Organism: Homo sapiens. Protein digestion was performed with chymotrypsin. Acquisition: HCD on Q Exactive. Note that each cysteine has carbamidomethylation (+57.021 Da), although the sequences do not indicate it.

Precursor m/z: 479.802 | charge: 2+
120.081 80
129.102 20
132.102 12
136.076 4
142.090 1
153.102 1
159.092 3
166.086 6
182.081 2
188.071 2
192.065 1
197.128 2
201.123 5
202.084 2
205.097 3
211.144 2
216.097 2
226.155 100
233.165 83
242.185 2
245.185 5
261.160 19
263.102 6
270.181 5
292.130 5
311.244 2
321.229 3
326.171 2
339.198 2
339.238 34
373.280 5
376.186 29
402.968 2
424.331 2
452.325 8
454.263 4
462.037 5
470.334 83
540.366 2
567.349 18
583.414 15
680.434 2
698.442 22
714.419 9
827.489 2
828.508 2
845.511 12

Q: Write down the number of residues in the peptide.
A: 8 residues.

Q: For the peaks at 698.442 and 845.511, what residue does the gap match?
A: It works out to 147.069, which fits phenylalanine (F) (residue mass 147.068).

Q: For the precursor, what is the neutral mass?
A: Neutral mass = 2 × (m/z − 1.00728) = 957.589 Da.

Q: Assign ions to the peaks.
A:
mz,ion
120.081,F immonium
132.102,y(1)
211.144,int IP
226.155,int PK
233.165,a(2)
242.185,int KI
245.185,y(2)
261.160,b(2)
263.102,int FD
326.171,int DIP
339.238,int IPK
373.280,y(3)
376.186,b(3)
452.325,y(4)-H2O
454.263,int DIPK
470.334,y(4)
583.414,y(5)
680.434,y(6)-H2O
698.442,y(6)
714.419,b(6)
845.511,y(7)

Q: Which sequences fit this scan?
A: LFDIPKIL (near certain, 99%)

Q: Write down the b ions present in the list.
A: b2, b3 and b6.